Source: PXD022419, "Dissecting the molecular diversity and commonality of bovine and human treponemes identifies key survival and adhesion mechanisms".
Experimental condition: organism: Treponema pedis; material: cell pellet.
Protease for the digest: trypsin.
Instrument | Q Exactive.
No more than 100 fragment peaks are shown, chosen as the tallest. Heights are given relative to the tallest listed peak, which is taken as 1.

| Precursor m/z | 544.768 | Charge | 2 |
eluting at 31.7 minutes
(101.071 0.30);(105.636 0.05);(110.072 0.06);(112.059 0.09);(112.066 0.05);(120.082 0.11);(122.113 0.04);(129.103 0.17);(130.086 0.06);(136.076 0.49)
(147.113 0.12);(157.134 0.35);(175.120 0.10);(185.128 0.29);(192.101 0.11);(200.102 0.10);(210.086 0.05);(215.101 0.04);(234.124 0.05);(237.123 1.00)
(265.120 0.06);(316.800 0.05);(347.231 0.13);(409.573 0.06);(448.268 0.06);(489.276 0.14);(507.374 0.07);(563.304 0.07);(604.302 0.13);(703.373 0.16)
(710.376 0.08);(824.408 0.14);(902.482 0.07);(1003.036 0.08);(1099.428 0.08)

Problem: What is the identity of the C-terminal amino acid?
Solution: K = lysine.

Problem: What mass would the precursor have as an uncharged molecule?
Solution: Using (m/z − 1.00728) × 2, the mass is 1087.521 Da.

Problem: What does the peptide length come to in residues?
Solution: Length: 9 residues.

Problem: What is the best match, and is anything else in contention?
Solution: TYNFSETVK (secure)

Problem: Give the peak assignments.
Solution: imm(F) = 120.08; y1-H2O = 129.10; y1-NH3 = 130.09; imm(Y) = 136.08; y1 = 147.11; a2 = 237.12; b2 = 265.12; y3 = 347.23; y5 = 563.30; y6 = 710.38; y7 = 824.41

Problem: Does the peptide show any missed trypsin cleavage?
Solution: No missed cleavages.